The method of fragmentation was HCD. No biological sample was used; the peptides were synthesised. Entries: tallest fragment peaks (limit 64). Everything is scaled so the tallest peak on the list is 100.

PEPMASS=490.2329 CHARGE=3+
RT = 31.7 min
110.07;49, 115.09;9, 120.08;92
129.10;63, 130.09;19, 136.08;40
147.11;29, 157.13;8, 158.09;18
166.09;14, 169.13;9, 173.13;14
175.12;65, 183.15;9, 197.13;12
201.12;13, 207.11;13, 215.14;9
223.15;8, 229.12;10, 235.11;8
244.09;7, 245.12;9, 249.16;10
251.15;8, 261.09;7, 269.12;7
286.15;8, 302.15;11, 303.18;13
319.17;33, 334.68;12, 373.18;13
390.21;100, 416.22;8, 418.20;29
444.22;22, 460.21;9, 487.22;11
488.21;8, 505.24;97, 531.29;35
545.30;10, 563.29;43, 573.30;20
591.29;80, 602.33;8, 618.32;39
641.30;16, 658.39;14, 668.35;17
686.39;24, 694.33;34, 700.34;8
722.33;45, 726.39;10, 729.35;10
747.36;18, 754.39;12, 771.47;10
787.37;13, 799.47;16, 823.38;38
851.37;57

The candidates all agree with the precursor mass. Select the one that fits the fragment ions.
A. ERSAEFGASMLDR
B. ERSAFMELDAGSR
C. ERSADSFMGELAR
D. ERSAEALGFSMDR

B
The number of matched b and y ions is 4 for A, 12 for B, 5 for C and 4 for D.

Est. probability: 98%
Matched peaks: y1+ = 175.12 | y3+ = 319.17 | y4+ = 390.21 | y5+ = 505.24 | y6+ = 618.32 | y7+ = 747.36 | b2+ = 286.15 | b3+ = 373.18 | b4+ = 444.22 | b5+ = 591.29 | b6+ = 722.33 | b7+ = 851.37 | y1-NH3+ = 158.09 | y2-NH3+ = 245.12 | y3-NH3+ = 302.15 | y5-H2O+ = 487.22 | y5-NH3+ = 488.21 | y7-H2O+ = 729.35 | b2-NH3+ = 269.12 | a4+ = 416.22 | a5+ = 563.29 | a6+ = 694.33 | a7+ = 823.38 | internal LD-CO = 201.12 | internal LD = 229.12 | internal DAG = 244.09 | internal ME = 261.09 | imm. F = 120.08